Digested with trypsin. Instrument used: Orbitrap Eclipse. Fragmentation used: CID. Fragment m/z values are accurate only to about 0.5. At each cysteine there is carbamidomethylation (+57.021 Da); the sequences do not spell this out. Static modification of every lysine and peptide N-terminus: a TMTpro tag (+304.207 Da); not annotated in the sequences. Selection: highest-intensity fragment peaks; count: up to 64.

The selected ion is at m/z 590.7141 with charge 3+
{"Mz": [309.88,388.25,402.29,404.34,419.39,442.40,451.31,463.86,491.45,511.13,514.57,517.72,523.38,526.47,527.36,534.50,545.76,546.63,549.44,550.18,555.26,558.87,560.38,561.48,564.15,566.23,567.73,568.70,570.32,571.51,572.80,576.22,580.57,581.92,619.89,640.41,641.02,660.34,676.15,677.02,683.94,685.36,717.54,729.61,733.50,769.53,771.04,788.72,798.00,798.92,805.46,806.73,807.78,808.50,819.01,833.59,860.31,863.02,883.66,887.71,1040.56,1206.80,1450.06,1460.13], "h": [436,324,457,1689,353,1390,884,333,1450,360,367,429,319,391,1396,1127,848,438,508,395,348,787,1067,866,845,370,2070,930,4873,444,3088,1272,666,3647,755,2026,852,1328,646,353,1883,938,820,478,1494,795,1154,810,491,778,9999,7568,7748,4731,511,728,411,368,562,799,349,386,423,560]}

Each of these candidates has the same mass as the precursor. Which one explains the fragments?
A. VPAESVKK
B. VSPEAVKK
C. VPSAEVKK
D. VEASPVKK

Selected: B, VSPEAVKK.

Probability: 99%
Identified fragments:
404.34 → b1
442.40 → y2++
451.31 → y1
491.45 → b2
527.36 → y4++
560.38 → a3
570.32 → b3-H2O
571.51 → b3-H2O isotope
640.41 → y6++
660.34 → b7++
683.94 → y7++
717.54 → b4
788.72 → b5
883.66 → y2
887.71 → b6